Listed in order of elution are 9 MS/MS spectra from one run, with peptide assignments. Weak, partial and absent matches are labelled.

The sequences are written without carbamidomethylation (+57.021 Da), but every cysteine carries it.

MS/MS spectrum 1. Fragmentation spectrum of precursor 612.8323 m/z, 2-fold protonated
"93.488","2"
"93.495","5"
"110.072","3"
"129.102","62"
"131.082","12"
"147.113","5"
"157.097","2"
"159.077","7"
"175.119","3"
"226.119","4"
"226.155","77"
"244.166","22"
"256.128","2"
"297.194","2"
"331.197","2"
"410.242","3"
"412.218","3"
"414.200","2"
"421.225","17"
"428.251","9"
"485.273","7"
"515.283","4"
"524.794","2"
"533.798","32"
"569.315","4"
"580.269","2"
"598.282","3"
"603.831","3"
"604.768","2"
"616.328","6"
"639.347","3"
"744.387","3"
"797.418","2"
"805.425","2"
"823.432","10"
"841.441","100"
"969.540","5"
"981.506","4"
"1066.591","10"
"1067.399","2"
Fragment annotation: 226.155 (y2-18) | 129.102 (y1-18) | 244.166 (y2) | 428.251 (y4) | 147.113 (y1) | 981.506 (b10) | 410.242 (y4-18) | 603.831 (parent-18(2+)) | 797.418 (b8) | 331.197 (y3)
Putative IDs:
* QGSVQTVPPSPK (outside chance)

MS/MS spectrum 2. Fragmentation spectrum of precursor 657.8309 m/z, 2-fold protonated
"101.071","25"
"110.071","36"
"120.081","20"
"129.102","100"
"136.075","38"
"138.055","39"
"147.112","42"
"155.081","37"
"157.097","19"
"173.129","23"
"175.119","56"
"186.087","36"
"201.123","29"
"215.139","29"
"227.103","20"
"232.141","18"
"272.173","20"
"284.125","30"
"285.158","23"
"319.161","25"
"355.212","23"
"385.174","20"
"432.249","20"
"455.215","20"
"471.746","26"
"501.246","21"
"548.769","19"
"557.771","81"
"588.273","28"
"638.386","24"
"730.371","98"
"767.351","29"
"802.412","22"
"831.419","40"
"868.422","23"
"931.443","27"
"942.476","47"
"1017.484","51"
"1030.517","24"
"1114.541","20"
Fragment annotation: 730.371 (y6) | 557.771 (y10(2+)) | 175.119 (y1) | 1017.484 (y9) | 831.419 (y7) | 284.125 (internal-PGE) | 201.123 (b2) | 173.129 (a2) | 1114.541 (y10) | 385.174 (internal-PGET) | 548.769 (y10-18(2+))
Putative IDs:
* LSPGETPEESLR (probable)
Modifications: none; Cleavages seen: 5 of 11

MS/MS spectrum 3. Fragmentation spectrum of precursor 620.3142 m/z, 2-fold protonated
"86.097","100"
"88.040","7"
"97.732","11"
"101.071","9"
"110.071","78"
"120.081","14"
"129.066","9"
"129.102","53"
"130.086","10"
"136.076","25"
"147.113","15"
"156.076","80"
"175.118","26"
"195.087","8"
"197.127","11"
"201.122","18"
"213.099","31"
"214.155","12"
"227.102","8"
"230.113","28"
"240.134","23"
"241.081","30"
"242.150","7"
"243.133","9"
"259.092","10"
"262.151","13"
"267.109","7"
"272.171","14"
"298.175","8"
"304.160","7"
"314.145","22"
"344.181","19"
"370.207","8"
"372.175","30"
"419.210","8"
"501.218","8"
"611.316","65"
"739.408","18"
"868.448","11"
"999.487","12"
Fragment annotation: -
Putative IDs: no reliable match

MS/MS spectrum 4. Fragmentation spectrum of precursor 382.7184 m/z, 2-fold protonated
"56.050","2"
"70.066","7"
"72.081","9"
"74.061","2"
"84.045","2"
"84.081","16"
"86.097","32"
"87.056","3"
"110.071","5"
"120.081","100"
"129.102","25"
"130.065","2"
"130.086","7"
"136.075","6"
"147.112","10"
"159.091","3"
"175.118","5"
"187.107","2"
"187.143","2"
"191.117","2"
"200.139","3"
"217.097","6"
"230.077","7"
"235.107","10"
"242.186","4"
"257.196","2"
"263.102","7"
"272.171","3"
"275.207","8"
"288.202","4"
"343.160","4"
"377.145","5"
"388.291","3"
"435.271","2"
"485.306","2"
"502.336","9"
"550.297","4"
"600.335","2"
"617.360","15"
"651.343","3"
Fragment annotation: -
Putative IDs: unidentified

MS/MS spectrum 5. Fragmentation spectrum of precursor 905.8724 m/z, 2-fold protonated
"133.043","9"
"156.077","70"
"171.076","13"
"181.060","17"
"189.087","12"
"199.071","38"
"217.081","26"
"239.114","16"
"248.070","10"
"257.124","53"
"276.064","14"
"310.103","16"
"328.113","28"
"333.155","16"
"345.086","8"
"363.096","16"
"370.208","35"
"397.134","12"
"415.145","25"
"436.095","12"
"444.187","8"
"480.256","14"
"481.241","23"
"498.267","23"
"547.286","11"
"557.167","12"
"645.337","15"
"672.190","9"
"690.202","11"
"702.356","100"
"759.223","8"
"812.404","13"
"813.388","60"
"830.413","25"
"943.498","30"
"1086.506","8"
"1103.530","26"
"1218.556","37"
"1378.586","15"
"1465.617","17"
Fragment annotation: -
Putative IDs: unidentified

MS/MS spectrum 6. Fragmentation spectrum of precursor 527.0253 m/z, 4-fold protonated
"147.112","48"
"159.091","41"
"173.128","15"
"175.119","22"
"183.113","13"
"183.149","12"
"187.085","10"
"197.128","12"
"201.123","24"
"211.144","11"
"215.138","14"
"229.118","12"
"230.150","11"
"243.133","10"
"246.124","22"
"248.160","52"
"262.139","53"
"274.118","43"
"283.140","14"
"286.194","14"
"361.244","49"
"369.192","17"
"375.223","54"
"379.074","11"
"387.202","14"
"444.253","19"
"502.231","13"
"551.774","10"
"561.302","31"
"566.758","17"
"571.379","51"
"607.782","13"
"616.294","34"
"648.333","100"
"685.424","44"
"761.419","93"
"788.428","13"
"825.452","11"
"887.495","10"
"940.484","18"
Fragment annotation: -
Putative IDs: unidentified

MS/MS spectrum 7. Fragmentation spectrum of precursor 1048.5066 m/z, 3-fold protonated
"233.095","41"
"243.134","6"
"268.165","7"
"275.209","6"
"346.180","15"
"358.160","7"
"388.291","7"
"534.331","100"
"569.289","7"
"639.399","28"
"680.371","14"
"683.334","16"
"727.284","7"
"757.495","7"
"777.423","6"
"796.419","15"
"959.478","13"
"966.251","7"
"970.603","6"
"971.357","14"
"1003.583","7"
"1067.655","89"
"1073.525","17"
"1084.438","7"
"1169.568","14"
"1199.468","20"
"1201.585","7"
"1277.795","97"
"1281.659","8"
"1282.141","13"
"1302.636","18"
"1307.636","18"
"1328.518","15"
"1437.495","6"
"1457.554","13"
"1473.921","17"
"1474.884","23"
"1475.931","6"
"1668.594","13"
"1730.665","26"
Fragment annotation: -
Putative IDs: unidentified

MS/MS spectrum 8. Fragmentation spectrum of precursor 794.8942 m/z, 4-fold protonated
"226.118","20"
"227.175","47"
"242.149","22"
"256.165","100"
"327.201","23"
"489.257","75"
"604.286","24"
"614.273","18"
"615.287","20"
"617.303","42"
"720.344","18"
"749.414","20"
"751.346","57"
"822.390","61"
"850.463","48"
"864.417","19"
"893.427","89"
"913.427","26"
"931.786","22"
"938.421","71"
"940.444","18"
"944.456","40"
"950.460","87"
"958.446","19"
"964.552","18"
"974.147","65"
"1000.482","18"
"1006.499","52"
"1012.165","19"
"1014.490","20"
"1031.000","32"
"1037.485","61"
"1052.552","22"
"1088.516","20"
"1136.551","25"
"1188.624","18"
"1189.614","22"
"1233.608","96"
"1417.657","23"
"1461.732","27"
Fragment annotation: -
Putative IDs: unassigned

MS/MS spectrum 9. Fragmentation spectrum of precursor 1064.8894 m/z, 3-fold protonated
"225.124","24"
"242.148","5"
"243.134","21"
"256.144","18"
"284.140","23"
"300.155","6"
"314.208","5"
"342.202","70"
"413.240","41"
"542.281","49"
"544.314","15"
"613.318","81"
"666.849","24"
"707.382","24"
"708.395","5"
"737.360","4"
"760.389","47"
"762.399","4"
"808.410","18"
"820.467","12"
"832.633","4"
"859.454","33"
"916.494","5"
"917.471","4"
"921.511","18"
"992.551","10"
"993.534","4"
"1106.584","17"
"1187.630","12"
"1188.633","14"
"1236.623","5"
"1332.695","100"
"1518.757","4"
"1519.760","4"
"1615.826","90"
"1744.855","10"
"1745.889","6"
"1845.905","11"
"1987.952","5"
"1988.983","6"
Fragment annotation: -
Putative IDs: none found

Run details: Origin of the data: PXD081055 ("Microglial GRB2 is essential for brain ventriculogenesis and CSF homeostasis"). The material is from Mus musculus. Experimental condition: material: whole brain; genotype: microglia-specific Grb2 knockout (Cx3cr1-Cre Grb2 fl/fl); health: hydrocephalus. Cleavage enzyme: trypsin. Data were collected with HCD fragmentation on Q Exactive Plus.